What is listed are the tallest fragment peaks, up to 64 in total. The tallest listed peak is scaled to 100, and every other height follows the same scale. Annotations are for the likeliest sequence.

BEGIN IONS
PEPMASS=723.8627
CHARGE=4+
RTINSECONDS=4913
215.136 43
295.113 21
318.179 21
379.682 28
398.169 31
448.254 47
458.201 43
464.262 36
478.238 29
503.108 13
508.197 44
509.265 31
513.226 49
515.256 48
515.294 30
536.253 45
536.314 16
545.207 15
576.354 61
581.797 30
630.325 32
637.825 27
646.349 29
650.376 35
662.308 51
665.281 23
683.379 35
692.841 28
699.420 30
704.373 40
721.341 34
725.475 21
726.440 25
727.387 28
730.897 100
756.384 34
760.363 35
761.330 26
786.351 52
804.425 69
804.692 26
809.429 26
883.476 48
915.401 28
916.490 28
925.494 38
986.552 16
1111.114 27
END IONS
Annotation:
318.179	int(FAV)
398.169	b3
448.254	y4
536.253	int(FM[Oxidation]QI)
545.207	b4
576.354	y5
730.897	y13++
786.351	b6
804.425	y14++
915.401	b7
916.490	y16-H2O++
925.494	y16++
Possible peptides:
* SYFM[Oxidation]QIEQEIFAVLTDTFHKPGFK - 90%
PTMs: oxidation on M4
Share of listed intensity explained: 32%
Cleavages seen: 9 of 23
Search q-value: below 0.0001
Precursor neutral mass: 2891.422 Da
Order not shown by the fragments: S1-F3, Q5-I6, E9-I10, A12-H19, P21-K24

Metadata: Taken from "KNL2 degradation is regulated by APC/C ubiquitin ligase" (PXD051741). The sample was taken from Arabidopsis thaliana. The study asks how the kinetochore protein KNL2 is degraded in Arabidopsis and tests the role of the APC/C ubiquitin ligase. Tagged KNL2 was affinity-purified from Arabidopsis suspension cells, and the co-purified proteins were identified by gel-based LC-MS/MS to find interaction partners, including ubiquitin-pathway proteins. Proteins were cut into peptides with trypsin. Data were collected on maXis.